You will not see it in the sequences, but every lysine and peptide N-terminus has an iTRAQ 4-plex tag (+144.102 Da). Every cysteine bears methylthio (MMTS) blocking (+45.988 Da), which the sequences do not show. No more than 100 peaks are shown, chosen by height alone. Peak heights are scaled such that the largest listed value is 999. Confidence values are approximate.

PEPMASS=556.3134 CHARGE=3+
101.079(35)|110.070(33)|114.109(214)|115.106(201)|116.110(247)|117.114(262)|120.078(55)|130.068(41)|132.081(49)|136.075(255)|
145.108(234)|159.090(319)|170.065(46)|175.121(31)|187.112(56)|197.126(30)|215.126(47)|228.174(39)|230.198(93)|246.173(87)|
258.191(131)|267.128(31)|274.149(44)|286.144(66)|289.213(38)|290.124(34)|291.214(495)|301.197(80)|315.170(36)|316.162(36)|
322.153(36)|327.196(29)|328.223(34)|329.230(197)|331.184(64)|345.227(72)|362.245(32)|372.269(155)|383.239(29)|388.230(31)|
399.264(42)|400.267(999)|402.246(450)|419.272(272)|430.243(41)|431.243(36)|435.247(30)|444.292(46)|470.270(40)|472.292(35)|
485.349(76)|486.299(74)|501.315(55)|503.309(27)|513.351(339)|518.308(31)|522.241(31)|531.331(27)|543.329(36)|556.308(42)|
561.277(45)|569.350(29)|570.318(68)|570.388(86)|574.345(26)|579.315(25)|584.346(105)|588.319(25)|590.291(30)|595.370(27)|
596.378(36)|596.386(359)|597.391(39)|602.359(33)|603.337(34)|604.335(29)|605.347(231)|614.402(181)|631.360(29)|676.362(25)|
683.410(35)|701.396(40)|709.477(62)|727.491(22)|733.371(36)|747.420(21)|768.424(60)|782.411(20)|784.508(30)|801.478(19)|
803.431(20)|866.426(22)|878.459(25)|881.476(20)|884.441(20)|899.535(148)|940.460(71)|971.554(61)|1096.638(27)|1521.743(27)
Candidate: IAALTLGDYWQK
Conf.: very strong
Modified residues: only the fixed ones | Elemental formula: C73[13C]6H123N17[15N]2O20 | Matched intensity: 68% | Bonds covered: 11 of 11 | Organism: Acidithiobacillus ferrooxidans | Order not shown by the fragments: none
Peak annotations: 114.109 -> tag reporter; 115.106 -> tag reporter; 116.110 -> tag reporter; 117.114 -> tag reporter; 136.075 -> Y immonium; 145.108 -> cleaved tag; 159.090 -> W immonium; 230.198 -> a1; 258.191 -> b1; 291.214 -> y1; 328.223 -> int. LTL; 329.230 -> b2; 372.269 -> a3; 400.267 -> b3; 402.246 -> y2-NH3; 419.272 -> y2; 513.351 -> b4; 588.319 -> y3-NH3; 596.386 -> b5-H2O; 597.391 -> b5-H2O isotope; 605.347 -> y3; 614.402 -> b5; 709.477 -> b6-H2O; 727.491 -> b6; 768.424 -> y4; 784.508 -> b7; 866.426 -> y5-NH3; 899.535 -> b8; 940.460 -> y6

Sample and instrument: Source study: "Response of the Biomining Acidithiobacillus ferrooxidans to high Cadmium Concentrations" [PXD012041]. The biological source of the sample is Acidithiobacillus ferrooxidans ATCC 53993. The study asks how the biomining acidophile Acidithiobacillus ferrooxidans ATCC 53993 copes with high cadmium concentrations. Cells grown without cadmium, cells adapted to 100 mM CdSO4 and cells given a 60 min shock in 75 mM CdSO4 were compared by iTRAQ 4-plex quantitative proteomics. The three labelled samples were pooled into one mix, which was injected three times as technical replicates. Sample conditions: strain: ATCC 53993; material: cells; itraq mix: control (114), adapted to 100 mM CdSO4 (115), 60 min shock in 75 mM CdSO4 (116). Enzymatic digestion was performed using trypsin. Data acquired on TripleTOF 5600.